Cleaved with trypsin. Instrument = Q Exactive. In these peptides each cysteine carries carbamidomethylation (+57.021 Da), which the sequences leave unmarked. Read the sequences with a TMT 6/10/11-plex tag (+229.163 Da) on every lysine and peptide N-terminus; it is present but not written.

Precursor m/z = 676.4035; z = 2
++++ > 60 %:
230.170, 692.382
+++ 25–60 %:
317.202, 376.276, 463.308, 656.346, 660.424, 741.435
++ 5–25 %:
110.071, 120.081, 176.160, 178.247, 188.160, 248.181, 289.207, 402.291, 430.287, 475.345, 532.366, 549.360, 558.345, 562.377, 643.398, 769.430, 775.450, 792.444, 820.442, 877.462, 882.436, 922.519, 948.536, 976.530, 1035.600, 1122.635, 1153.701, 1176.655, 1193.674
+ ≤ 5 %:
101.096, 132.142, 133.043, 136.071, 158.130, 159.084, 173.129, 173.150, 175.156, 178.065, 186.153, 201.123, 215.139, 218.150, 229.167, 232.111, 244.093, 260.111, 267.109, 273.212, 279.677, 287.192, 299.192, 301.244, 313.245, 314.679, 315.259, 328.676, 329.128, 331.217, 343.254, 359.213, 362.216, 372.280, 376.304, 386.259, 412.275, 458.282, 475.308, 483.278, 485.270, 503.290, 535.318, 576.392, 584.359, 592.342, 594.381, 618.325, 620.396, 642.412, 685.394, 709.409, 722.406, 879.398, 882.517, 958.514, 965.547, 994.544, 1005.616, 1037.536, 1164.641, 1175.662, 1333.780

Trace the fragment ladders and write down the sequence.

A precursor at m/z 676.4035 with charge 2+ means a neutral mass of 1350.792 Da.

y fragments, read from the C-terminus, starting with one water and one proton (19.018):
y1 376.276: +357.258 = K(+229.16)
y2 475.345: +99.069 = V
y3 532.366: +57.021 = G
y4 660.424: +128.058 = Q
y5 775.450: +115.026 = D
y6 922.519: +147.069 = F
y7 1035.600: +113.081 = L/I
Gap between the last y ion and the whole peptide (MH+): 316.20 = S with the terminal +229.16

b ions, from the N-terminus, starting at a proton (1.007):
b1 317.202: +316.195 = S with the terminal +229.16
b2 430.287: +113.085 = L/I
b4 692.382: +262.095 = a gap that may be D + F, or M + M (this step gives no order)
b5 820.442: +128.060 = Q
b6 877.462: +57.020 = G
b7 976.530: +99.068 = V
Remaining mass between the last b ion and MH+ - H2O: 357.26 = K(+229.16)

With a calculated mass of 1350.791 Da, SLFDQGVK is the matched peptide. These steps cannot tell L from I.

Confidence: 99%
Labelled peaks:
  120.081 imm(F)
  230.170 intact tag
  244.093 internal DQ
  289.207 a1
  317.202 b1
  376.276 y1
  402.291 a2
  412.275 b2-H2O
  430.287 b2
  475.345 y2
  532.366 y3
  549.360 a3
  642.412 y4-H2O
  643.398 y4-NH3
  660.424 y4
  692.382 b4
  775.450 y5
  792.444 a5
  820.442 b5
  877.462 b6
  922.519 y6
  948.536 a7
  958.514 b7-H2O
  976.530 b7
  1035.600 y7